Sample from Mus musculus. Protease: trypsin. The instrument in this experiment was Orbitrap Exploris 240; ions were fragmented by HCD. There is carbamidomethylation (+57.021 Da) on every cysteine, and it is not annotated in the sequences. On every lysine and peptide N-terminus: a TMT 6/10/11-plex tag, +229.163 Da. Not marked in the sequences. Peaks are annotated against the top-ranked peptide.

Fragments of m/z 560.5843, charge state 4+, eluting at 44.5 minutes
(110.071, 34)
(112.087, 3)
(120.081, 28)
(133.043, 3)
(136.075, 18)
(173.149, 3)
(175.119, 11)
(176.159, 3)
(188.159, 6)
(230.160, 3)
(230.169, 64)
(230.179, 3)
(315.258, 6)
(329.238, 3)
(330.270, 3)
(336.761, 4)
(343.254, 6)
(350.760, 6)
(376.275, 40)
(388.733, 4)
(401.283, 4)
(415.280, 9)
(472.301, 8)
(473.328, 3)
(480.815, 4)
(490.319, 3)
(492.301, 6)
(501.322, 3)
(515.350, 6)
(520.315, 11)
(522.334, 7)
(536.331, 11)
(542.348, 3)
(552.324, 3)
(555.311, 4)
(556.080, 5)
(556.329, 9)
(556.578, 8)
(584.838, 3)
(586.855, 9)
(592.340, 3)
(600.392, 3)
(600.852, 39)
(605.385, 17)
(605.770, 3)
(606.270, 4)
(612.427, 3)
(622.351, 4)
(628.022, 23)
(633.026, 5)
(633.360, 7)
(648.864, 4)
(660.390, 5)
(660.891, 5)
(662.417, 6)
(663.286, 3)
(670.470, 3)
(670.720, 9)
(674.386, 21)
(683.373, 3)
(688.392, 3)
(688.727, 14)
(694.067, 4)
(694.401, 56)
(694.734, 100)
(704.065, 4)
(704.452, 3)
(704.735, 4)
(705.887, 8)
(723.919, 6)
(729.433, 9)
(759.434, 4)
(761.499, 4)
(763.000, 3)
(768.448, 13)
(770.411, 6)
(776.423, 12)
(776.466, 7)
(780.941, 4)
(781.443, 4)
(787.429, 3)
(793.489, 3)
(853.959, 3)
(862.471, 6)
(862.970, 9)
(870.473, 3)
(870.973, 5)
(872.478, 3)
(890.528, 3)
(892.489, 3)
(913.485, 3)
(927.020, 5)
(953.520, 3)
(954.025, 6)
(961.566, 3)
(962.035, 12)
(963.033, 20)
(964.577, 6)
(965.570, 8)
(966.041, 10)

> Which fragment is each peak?
376.275 (y1); 793.489 (y4); 520.315 (y6++); 584.838 (y7++); 648.864 (y8++); 705.887 (y9++); 770.411 (y10++); 633.026 (y11+++); 343.254 (b1); 350.760 (b2++); 415.280 (b3++); 472.301 (b4++); 536.331 (b5++); 600.852 (b6++); 674.386 (b7++); 723.919 (b8++); 780.941 (b9++); 515.350 (y2-NH3); 662.417 (y3-NH3); 776.466 (y4-NH3); 388.733 (y4-NH3++); 592.340 (b6-NH3++); 315.258 (a1); 556.080 (precursor-H2O++++); 556.329 (precursor-NH3++++); 112.087 (immonium R-NH3); 120.081 (immonium F); 230.169 (whole tag); 556.578 (precursor-NH3++++ 13C); 633.360 (y11+++ 13C); 781.443 (b9++ 13C)

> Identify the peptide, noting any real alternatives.
LKENQEFVNFRK
Posterior probability: 0.99
Alternative assignments: none in contention

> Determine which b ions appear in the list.
b1, b2, b3, b4, b5, b6, b7, b8 and b9.

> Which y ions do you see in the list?
y1, y4, y6, y7, y8, y9, y10 and y11.

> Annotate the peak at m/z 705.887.
Ion: y9++. m/z: 705.887. Corresponds to the last 9 residues (NQEFVNFRK), charge 2+.